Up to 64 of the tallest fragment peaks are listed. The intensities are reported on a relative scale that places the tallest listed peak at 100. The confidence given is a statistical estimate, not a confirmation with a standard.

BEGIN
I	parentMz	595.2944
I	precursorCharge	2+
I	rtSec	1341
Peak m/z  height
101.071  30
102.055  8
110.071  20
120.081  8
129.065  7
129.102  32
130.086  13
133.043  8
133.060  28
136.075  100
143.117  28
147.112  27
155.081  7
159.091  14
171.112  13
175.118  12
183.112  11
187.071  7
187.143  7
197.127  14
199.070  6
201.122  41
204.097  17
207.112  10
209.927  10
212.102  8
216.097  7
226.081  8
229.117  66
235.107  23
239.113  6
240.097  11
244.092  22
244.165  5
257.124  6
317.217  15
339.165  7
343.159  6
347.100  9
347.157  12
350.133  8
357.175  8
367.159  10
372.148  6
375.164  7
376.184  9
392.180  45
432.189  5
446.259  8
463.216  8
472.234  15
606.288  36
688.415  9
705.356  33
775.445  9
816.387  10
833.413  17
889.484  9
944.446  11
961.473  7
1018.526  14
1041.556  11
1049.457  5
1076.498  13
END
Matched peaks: 147.112 is y1 +K, 317.217 is y3 +GI, 446.259 is y4 +E, 606.288 is y5 +C(cam), 705.356 is y6 +V, 833.413 is y7 +Q, 961.473 is y8 +Q, 1076.498 is y9 +D, 229.117 is b2 +LD, 357.175 is b3 +Q, 129.102 is y1-18, 130.086 is y1-17, 816.387 is y7-17, 944.446 is y8-17, 472.234 is y8-18^2, 339.165 is b3-18, 201.122 is a2, 347.100 is internal C(cam)EG, 372.148 is internal DQQ, 101.071 is Imm-Q, 102.055 is Imm-E, 133.043 is Imm-C(cam)
Hits: {"LDQQVC(cam)EGIK": "99%"}
Modifications: carbamidomethylation on C6
Calculated mass: 1188.5809 Da
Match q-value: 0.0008
Source protein: Coiled-coil domain-containing protein 151-like (LOC116308129, A0A6P8J9D0)

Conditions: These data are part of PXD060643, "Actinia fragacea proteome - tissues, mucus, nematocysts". The material is from Actinia fragacea. Digest: trypsin. Measured on Q Exactive HF (HCD).